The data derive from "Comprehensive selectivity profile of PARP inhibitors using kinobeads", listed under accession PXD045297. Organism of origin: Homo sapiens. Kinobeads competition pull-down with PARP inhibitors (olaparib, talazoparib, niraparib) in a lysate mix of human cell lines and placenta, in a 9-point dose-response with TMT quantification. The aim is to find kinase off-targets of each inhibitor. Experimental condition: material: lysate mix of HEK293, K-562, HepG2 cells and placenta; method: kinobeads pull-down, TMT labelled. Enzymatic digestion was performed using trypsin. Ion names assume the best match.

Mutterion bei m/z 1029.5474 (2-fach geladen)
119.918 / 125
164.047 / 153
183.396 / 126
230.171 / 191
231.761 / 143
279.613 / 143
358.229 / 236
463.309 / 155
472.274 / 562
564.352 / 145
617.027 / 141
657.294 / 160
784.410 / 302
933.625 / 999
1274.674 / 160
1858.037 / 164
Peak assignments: cleaved tag (230.17), b1 (358.23), y2 (463.31), b2 (472.27), y3 (564.35), b5 (784.41), y10 (1274.67)
Putative peptide: [TMT6plex]-QNPQSPPQDSSVTSK[TMT6plex]
ID confidence: 0.90
Modifications: a TMT 6/10/11-plex tag on the N-terminus and a TMT 6/10/11-plex tag on K15 | Share of listed intensity explained: 45% | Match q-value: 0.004 | Species: Homo sapiens | Precursor neutral mass: 2057.080 Da | Order not shown by the fragments: P3-S5, P6-V12, S14-K15